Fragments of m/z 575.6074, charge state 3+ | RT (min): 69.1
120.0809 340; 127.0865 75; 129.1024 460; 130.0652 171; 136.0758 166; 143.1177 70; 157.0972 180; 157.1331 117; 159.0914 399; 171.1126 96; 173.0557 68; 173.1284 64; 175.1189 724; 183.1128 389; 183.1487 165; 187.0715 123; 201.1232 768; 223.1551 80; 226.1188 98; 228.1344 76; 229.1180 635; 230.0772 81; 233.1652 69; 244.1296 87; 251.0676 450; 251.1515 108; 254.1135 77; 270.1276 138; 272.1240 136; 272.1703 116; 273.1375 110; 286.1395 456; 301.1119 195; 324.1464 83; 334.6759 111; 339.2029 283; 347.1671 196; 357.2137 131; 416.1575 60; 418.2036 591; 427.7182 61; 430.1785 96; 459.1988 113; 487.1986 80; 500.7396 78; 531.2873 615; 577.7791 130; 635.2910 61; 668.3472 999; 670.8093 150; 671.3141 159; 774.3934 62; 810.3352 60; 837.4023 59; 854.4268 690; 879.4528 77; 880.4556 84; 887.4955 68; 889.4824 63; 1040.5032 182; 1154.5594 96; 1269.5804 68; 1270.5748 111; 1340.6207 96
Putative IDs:
#1 LDGVADNWWHIAGDR (secure)
Modified residues: none; Chemical formula: C77H109N23O23; Calculated mass: 1723.8067 Da; Bonds covered: 12 of 14; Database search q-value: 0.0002; Observed mass: 1723.800 Da; Stretches of unproven order: L1-D2, G13-D14
Annotation: 129.1024 = int. GV-CO, 143.1177 = int. VA-CO, 157.0972 = int. GV, 159.0914 = W immonium, 171.1126 = int. VA, 173.0557 = int. DG, 175.1189 = y1, 187.0715 = int. AD, 201.1232 = a2, 223.1551 = int. HI-CO, 228.1344 = int. GVA, 229.1180 = b2, 230.0772 = int. DN, 251.1515 = int. HI, 272.1240 = int. DGV, 286.1395 = b3, 301.1119 = int. ADN, 324.1464 = int. WH, 334.6759 = y6^2, 347.1671 = y3, 416.1575 = int. DNW, 418.2036 = y4, 427.7182 = y7^2, 531.2873 = y5, 577.7791 = y9^2, 635.2910 = y10^2, 668.3472 = y6, 670.8093 = y11^2, 671.3141 = y11^2 13C, 837.4023 = y7-NH3, 854.4268 = y7, 1040.5032 = y8, 1154.5594 = y9, 1269.5804 = y10, 1340.6207 = y11

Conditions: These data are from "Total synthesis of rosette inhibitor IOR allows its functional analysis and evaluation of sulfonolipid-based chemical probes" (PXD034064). The digestion used trypsin.